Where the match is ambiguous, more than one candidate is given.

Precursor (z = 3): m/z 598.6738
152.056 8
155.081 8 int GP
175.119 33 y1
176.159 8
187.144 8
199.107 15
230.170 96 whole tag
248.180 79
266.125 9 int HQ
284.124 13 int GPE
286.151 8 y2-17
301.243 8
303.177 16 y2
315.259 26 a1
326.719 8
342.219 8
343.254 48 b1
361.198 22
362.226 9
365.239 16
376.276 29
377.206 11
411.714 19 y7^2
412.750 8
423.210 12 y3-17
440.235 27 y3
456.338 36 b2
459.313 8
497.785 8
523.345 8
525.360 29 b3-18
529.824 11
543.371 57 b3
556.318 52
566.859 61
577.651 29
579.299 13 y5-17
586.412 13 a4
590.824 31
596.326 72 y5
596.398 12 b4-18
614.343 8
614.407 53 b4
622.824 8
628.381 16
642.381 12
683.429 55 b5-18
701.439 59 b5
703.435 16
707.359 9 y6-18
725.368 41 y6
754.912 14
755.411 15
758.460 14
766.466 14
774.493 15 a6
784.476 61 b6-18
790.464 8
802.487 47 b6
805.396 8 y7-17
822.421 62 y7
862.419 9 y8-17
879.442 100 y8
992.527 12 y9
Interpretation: (+229.16)-ILSASTIGPEGVHQR
Reliability: 99%
Modified residues: a TMT 6/10/11-plex tag on the N-terminus
Theoretical neutral mass: 1792.9998 Da
Precursor error: -0.1 ppm
Share of listed intensity explained: 65%
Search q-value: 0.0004

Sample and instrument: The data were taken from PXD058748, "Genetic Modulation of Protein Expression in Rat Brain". organism=Rattus norvegicus. Experimental condition: material: whole brain. The protease used was trypsin. Measured on Orbitrap Fusion (HCD).